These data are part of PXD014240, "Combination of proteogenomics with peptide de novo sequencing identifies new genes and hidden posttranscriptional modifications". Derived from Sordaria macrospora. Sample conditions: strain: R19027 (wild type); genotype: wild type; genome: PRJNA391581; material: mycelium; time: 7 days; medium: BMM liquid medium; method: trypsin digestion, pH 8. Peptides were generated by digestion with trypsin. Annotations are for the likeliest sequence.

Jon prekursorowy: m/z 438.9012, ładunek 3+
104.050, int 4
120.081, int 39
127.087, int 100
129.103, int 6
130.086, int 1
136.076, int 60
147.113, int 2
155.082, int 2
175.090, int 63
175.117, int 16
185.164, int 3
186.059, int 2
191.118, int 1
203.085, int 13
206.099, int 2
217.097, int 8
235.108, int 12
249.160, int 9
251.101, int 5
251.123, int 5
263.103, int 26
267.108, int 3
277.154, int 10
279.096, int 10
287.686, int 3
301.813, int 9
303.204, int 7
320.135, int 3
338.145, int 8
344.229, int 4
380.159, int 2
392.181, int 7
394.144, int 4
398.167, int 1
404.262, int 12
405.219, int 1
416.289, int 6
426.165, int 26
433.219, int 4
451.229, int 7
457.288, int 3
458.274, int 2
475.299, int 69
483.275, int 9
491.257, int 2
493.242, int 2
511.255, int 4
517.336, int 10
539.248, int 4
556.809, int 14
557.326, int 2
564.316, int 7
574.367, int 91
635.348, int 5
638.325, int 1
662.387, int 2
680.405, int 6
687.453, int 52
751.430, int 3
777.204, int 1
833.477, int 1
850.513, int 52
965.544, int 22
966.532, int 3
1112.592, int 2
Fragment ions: 120.081 -> Imm-F; 136.076 -> Imm-Y; 175.090 -> a_2; 175.117 -> y_1; 203.085 -> b_2; 235.108 -> internal-FD-CO; 249.160 -> internal-YL-CO; 251.101 -> internal-DY-CO; 263.103 -> internal-FD; 277.154 -> internal-YL; 279.096 -> internal-DY; 287.686 -> y_5++; 344.229 -> y_6++; 392.181 -> internal-DYL; 394.144 -> internal-MFD; 404.262 -> y_3; 426.165 -> internal-FDY; 457.288 -> y_4-H2O; 458.274 -> y_4-NH3; 475.299 -> y_4; 483.275 -> y_8++; 539.248 -> internal-FDYL; 556.809 -> y_9++; 574.367 -> y_5; 687.453 -> y_6; 850.513 -> y_7; 965.544 -> y_8
Peptide: AMFDYLVATKR
Confidence: very high, 99%
PTMs: none
Calculated mass: 1313.6802 Da
Precursor mass error: +1.2 ppm
Source protein: Aconitate hydratase, mitochondrial (SMACR_03518, A0A8S9A201)
Residues: 306-316
Taxon: Sordaria macrospora
Neutral mass: 1313.682 Da
Further peaks fit a co-eluting peptide: EHALLAYTLGVK (3+, m/z 438.92): 147.113 -> y_1; 267.108 -> b_2; 303.204 -> y_3; 338.145 -> b_3; 416.289 -> y_4; 451.229 -> b_4; 517.336 -> y_5; 564.316 -> b_5; 635.348 -> b_6